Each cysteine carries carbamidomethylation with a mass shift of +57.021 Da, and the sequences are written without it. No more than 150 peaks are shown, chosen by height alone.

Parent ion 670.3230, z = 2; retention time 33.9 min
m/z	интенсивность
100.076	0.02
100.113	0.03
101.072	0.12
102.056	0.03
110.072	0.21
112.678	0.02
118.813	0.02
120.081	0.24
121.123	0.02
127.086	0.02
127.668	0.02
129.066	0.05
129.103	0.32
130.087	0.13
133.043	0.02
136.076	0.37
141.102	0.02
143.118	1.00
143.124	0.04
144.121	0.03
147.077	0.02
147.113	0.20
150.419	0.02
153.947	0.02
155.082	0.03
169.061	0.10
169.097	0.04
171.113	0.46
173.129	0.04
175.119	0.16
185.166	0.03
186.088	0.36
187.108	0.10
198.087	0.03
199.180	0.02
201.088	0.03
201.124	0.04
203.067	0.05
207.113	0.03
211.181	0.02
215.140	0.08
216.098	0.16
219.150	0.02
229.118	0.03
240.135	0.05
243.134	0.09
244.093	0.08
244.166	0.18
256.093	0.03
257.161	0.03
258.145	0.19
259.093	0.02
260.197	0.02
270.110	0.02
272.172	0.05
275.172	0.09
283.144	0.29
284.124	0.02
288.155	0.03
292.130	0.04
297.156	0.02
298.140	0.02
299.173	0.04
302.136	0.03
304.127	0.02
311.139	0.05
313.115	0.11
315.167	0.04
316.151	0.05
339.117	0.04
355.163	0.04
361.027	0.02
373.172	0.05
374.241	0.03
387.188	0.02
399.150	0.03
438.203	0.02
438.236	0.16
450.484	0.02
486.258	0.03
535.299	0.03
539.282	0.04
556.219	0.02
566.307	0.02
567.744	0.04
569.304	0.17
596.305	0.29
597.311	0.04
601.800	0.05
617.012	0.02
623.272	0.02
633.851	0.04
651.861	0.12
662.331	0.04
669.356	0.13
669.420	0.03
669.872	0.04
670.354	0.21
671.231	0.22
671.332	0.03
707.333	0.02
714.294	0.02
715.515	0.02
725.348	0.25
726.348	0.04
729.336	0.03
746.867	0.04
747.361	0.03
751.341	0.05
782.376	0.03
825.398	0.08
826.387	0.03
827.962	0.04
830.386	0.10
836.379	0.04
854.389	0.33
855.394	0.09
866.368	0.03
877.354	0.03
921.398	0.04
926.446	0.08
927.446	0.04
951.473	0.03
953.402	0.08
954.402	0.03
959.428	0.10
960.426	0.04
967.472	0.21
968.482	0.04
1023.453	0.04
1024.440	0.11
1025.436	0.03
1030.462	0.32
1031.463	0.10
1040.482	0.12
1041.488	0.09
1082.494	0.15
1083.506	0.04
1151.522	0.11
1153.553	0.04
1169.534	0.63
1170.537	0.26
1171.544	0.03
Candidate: AVSDLEEGTYQK - 0.99
Modifications: none
Molecular formula: C57H90N14O23
Monoisotopic mass: 1338.6303 Da
Intensity explained: 52%
Bonds covered: 10 of 11
From protein: Ganglioside-induced differentiation-associated protein 2 (GDAP2, Q9NXN4)
Species: Homo sapiens
Precursor neutral mass: 1338.631 Da
Residues the ladder does not order: A1-V2
Peak annotations:
- imm Q, 101.072
- imm E, 102.056
- y1-H2O, 129.103
- y1-NH3, 130.087
- imm Y, 136.076
- a2, 143.118
- a2 M+1, 144.121
- y1, 147.113
- int. VS-H2O, 169.097
- b2, 171.113
- int. VS, 187.108
- int. DL-CO, 201.124
- int. SD, 203.067
- int. LE-CO, 215.140
- int. DL, 229.118
- b3-H2O, 240.135
- int. LE, 243.134
- y2-H2O, 257.161
- b3, 258.145
- int. EE, 259.093
- y2, 275.172
- int. VSD-H2O, 284.124
- int. YQ, 292.130
- int. SDL-H2O, 298.140
- int. VSD, 302.136
- int. SDL, 316.151
- b4-H2O, 355.163
- b4, 373.172
- y3, 438.236
- b5, 486.258
- y4, 539.282
- y5, 596.305
- y5 M+1, 597.311
- y6-H2O, 707.333
- y6, 725.348
- y6 M+1, 726.348
- y7-H2O, 836.379
- y7, 854.389
- y7 M+1, 855.394
- y8, 967.472
- y8 M+1, 968.482
- y9, 1082.494
- y9 M+1, 1083.506
- y10-H2O, 1151.522
- y10, 1169.534
- y10 M+1, 1170.537
- y10 M+2, 1171.544

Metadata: Organism(s): Homo sapiens. Sample conditions: material: kidney tissue; method: LC-MS/MS, Q Exactive HF. Acquired with HCD fragmentation.